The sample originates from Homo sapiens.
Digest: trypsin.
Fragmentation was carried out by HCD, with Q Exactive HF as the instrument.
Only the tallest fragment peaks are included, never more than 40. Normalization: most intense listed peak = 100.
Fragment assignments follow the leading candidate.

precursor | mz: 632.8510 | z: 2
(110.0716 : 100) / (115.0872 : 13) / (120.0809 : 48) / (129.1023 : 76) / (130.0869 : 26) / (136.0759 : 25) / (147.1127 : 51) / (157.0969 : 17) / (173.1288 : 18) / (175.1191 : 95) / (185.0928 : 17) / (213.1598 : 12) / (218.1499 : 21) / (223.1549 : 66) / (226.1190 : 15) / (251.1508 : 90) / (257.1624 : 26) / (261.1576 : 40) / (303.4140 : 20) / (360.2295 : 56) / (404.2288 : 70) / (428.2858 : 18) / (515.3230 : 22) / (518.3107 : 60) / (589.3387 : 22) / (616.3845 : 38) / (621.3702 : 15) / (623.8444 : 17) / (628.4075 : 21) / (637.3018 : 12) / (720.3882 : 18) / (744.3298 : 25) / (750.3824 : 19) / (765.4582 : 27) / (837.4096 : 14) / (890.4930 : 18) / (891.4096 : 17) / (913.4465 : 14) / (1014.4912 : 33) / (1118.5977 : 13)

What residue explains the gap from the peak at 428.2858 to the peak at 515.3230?
Subtraction gives 87.0372, which matches the residue mass of serine (S) (87.0320).

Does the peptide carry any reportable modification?
No modification to report.

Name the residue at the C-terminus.
Lysine [K].

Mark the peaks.
110.07 = immonium H | 129.10 = y1-H2O | 130.09 = y1-NH3 | 147.11 = y1 | 157.10 = a2 | 185.09 = b2 | 218.15 = y2 | 428.29 = y4 | 515.32 = y5 | 589.34 = y11^2 | 623.84 = p-H2O^2 | 628.41 = y6 | 637.30 = b6 | 750.38 = b7 | 765.46 = y7 | 837.41 = b8 | 1118.60 = b11

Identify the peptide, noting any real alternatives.
SPSDLHISPLAK - 99%

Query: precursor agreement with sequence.
Theoretical m/z 632.8484; mass error +4.1 ppm.

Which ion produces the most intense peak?
The ion observed at m/z 110.0716 is immonium H. It represents the immonium ion of histidine.

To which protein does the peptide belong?
Protein Wiz (WIZ, O95785), residues 1127 to 1138.